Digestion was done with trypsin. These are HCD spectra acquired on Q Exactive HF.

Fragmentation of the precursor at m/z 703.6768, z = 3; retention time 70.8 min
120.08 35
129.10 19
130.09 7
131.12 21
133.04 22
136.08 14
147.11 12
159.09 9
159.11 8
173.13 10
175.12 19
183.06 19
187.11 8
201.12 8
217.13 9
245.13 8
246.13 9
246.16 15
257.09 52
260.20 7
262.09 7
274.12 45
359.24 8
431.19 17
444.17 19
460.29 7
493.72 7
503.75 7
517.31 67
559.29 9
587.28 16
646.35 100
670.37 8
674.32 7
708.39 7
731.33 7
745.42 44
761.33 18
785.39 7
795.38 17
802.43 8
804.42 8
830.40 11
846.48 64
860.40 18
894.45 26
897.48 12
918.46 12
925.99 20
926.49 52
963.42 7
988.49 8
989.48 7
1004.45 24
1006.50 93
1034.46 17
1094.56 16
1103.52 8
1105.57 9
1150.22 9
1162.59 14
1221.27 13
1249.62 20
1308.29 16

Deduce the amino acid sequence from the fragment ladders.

Taking the precursor at m/z 703.6768 with its charge of 3+, we get a neutral mass of 2108.009 Da.

y series (read from the C-terminus; start 19.018, water plus a proton):
y1 175.12: +156.10 = R
y2 246.16: +71.04 = A
y3 359.24: +113.08 = L/I
y4 460.29: +101.05 = T
y5 517.31: +57.02 = G
y6 646.35: +129.04 = E
y7 745.42: +99.07 = V
y8 846.48: +101.06 = T
y9 1006.50: +160.02 = C(+57.02)
y10 1105.57: +99.07 = V
y11 1162.59: +57.02 = G
y12 1249.62: +87.03 = S
What is left from the last y ion to MH+: 859.40 = a stretch that the mass alone does not identify

Reading the b ions from the N-terminus, with a proton (1.007) as the start:
b2 274.12: +273.11 = tentatively C(+57.02) + L/I, or S + W, order unknown
b ion 761.33: +487.21 = a stretch that the mass alone does not identify
b ion 860.40: +99.07 = V
b ion 1004.45: +144.05 = tentatively G + S, order unknown
b ion 1103.52: +99.07 = V

These singly charged ions give only part of the sequence: <273.11><487.21>VSGVC[+57.0215]TVEGTLAR. Each L may be isoleucine.

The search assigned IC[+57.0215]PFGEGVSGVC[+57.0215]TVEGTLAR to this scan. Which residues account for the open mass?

273.11: IC[+57.0215], 273.115 by calculation
487.21: PFGEG, 487.207 by calculation
Peptide mass: 2108.003 Da (calculated).

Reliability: confident
Identified fragments:
y1	175.12
y2	246.16
y3	359.24
y4	460.29
y5	517.31
y6	646.35
y7	745.42
y8	846.48
y9	1006.50
y9 2+	503.75
y10	1105.57
y11	1162.59
y12	1249.62
y18 2+	918.46
b2	274.12
b7	761.33
b8	860.40
b10	1004.45
b11	1103.52
y9-H2O	988.49
y9-NH3	989.48
a2	246.13
VS-CO internal	159.11
TV-CO internal	173.13
VS internal	187.11
TV internal	201.12
PF-CO internal	217.13
PF internal	245.13
C[+57.0215]T internal	262.09
PFGE internal	431.19
PFGEGV internal	587.28
Imm-F	120.08
Imm-C(cam)	133.04